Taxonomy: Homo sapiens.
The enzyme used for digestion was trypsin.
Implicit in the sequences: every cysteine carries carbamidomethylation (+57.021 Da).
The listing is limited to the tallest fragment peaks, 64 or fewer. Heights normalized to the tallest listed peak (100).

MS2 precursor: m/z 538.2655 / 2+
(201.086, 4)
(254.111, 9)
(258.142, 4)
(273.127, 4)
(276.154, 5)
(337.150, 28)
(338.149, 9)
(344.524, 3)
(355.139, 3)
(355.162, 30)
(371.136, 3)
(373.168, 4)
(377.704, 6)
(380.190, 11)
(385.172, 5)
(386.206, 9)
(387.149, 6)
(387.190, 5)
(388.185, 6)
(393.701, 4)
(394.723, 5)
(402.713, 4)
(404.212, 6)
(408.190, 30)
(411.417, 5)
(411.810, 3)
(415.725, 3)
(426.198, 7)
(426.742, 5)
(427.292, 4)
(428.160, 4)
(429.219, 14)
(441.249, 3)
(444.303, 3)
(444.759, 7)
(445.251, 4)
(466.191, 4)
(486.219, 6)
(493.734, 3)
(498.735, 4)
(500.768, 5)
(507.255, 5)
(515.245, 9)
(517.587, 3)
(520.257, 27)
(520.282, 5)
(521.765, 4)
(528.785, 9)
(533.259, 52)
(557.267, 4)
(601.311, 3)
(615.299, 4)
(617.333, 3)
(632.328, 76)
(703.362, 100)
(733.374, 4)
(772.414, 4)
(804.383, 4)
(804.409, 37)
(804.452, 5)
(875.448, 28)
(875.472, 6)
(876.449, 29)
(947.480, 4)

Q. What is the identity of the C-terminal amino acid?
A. Lysine (K)

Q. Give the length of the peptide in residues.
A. Peptide length = 10 residues.

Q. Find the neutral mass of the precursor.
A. By the relation M = (m/z − 1.00728) × 2, M is 1074.516 Da.

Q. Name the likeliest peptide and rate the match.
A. EAATAVEQEK - 99%

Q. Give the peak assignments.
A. 703.362 -> y6, 632.328 -> y5, 533.259 -> y4, 804.409 -> y7, 355.162 -> b4-H2O, 876.449 -> y8 13C, 875.448 -> y8, 429.219 -> y8-H2O(2+), 254.111 -> b3-H2O, 515.245 -> y4-H2O, 386.206 -> y3-H2O, 426.198 -> b5-H2O, 387.149 -> internal-EQE, 486.219 -> internal-VEQE, 404.212 -> y3, 387.190 -> y3-NH3, 276.154 -> y2, 615.299 -> y5-NH3, 258.142 -> y2-H2O, 402.713 -> y7(2+), 201.086 -> b2, 393.701 -> y7-H2O(2+), 373.168 -> b4